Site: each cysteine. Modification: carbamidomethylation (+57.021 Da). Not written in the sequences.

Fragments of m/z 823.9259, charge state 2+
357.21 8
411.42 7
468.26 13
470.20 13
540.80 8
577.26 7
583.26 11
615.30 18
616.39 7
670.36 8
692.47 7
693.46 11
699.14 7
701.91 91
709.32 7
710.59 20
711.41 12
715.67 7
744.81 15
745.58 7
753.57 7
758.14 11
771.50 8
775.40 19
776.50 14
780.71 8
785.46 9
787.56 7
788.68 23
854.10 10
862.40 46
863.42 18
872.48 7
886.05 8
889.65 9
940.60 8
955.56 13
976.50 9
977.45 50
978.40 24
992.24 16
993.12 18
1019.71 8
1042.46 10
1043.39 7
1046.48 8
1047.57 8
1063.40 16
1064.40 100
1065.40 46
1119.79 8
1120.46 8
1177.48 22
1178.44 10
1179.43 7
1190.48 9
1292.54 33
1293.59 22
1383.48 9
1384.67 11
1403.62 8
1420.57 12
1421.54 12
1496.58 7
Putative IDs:
  IIQDLSDSCFGFLK[Label:2H(4)]	0.99
Modified residues: a SILAC label on K14
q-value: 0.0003
From protein: Conserved oligomeric Golgi complex subunit 2 (COG2, Q14746)
Residues: 571-584
Peak labels: 411.42 (y3), 468.26 (y4), 470.20 (b4), 583.26 (b5), 615.30 (y5), 616.39 (y5+i), 670.36 (b6), 701.91 (y12-H2O²⁺), 775.40 (y6), 785.46 (b7), 862.40 (y7), 863.42 (y7+i), 872.48 (b8), 977.45 (y8), 978.40 (y8+i), 1046.48 (y9-H2O), 1064.40 (y9), 1065.40 (y9+i), 1177.48 (y10), 1178.44 (y10+i), 1179.43 (b10), 1292.54 (y11), 1293.59 (y11+i), 1383.48 (b12), 1403.62 (y12-NH3), 1420.57 (y12), 1421.54 (y12+i), 1496.58 (b13)

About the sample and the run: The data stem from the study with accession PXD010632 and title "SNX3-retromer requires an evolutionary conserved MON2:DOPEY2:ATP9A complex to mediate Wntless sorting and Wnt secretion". organism=Homo sapiens. SILAC-labelled (light/medium/heavy) RPE-1 cells lysed in NP40 buffer; GFP nanotrap immunoisolation; pooled beads eluted in LDS buffer; SDS-PAGE separation; LC-MS/MS on LTQ Orbitrap Velos. Experimental condition: strain: RPE-1; material: cell lysate; extract: GFP nanotrap immunoprecipitation; silac channels: GFP (light), GFP-SNX3 (medium), GFP-SNX12 (heavy). Digestion protease: trypsin. MS instrument: LTQ Orbitrap Velos | fragmentation: CID. Fragment tolerance: 0.5 m/z.